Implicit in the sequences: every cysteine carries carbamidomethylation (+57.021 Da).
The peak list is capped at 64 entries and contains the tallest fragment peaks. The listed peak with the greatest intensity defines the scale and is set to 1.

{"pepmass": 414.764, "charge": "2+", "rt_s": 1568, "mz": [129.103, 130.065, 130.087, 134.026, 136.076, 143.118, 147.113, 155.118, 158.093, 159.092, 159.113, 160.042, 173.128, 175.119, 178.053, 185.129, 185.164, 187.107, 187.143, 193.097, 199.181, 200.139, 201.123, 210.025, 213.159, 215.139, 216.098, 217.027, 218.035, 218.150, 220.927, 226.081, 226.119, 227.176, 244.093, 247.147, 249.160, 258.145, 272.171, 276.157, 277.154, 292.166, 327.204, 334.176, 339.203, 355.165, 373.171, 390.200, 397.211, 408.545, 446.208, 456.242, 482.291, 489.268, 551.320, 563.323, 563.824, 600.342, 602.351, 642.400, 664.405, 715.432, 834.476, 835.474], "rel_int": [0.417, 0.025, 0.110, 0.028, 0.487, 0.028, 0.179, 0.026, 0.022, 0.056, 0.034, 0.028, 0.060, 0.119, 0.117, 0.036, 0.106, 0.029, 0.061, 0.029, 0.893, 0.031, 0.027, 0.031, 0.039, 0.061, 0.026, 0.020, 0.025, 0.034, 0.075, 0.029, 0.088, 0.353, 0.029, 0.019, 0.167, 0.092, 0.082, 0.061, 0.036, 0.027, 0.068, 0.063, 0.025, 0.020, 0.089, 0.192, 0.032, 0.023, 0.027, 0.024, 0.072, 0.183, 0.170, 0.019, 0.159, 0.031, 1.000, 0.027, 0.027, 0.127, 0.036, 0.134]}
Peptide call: LILVNEK (high, 95%)
Stretches of unproven order: none
Fragment ions:
ion	m/z
y_1	147.113
y_2	276.157
y_3	390.200
y_4	489.268
y_5	602.351
y_6	715.432
b_2	227.176
y_1-18	129.103
y_1-17	130.087
y_2-18	258.145
y_3-17	373.171
b_6-18	664.405
a_2	199.181
internal LV-28	185.164
internal LV	213.159
internal NE-28	216.098
internal NE-18	226.081
internal NE	244.093
internal LVN	327.204

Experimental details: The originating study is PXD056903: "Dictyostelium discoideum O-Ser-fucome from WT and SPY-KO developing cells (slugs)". Taxon: Dictyostelium discoideum. The sample: strain: AX3; genotype: wild type; treatment: immunoprecipitation with anti-O-Ser-fucose antibody; extract: anti-FOS immunoprecipitate. The digesting enzyme was trypsin. MS2 spectra: HCD, acquired on Q Exactive Plus.